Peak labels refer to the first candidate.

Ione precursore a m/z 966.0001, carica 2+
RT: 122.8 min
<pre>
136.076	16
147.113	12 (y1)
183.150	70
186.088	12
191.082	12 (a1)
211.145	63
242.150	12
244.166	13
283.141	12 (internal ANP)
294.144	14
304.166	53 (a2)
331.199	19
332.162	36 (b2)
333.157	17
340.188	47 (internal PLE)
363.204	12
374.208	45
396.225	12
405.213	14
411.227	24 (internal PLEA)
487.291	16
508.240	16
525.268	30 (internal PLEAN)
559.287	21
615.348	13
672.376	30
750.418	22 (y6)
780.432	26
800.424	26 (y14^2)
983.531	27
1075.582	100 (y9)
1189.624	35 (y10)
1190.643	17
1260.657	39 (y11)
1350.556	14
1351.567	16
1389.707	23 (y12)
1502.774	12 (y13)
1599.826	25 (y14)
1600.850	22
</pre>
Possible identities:
1. W[Dioxidation]LPLEANPEVTNQFLK: strong, 90%
Modifications: dioxidation on W1 | Chemical formula: C89H135N21O27 | Theoretical neutral mass: 1929.9836 Da | Mass error: +1.0 ppm | Share of listed intensity explained: 49% | Bond coverage: 8 of 15 | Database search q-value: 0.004

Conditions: Sample organism: Mus musculus. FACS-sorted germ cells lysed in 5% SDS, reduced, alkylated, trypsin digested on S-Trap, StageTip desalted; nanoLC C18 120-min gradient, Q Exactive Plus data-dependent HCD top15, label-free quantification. Digestion was done with trypsin. Spectra from Q Exactive Plus, fragmentation method HCD.